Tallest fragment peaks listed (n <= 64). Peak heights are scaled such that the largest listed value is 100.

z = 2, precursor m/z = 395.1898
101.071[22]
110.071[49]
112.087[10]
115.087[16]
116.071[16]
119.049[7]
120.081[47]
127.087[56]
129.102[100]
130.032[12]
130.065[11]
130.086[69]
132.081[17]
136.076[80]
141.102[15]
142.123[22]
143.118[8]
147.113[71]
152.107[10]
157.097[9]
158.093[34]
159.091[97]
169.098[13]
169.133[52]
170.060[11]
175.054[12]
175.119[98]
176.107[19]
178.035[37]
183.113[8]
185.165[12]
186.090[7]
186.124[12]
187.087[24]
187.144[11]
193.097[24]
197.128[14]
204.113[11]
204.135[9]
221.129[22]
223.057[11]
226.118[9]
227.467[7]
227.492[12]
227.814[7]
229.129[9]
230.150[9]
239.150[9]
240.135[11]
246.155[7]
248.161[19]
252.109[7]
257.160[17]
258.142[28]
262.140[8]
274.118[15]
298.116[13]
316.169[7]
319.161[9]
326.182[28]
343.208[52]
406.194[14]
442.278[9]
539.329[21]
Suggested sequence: C(mmts)TPVPAR, almost certain, 99%
Mods: methylthio (MMTS) blocking on C1
Chemical formula: C32H56N10O9S2
Error: -2.9 ppm
Matched intensity: 18%
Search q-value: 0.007
Source protein: General transcription factor 3C polypeptide 1 (GTF3C1, Q12789)
Species: Homo sapiens
Observed mass: 788.365 Da
Peak labels:
112.087 → immonium R-17
158.093 → y1-17
175.119 → y1
223.057 → a2
229.129 → y2-17
246.155 → y2
326.182 → y3-17
343.208 → y3
442.278 → y4
539.329 → y5

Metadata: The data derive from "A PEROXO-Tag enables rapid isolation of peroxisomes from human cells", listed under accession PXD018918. The sample was sourced from Homo sapiens. The sample: strain: HEK293T; material: whole-cell lysate; extract: none (whole-cell digest); pool: Control-PEROXO and HA-PEROXO cells combined, high pH fractionated. Proteins were digested with trypsin. The experiment used Q Exactive HF-X as its mass spectrometer.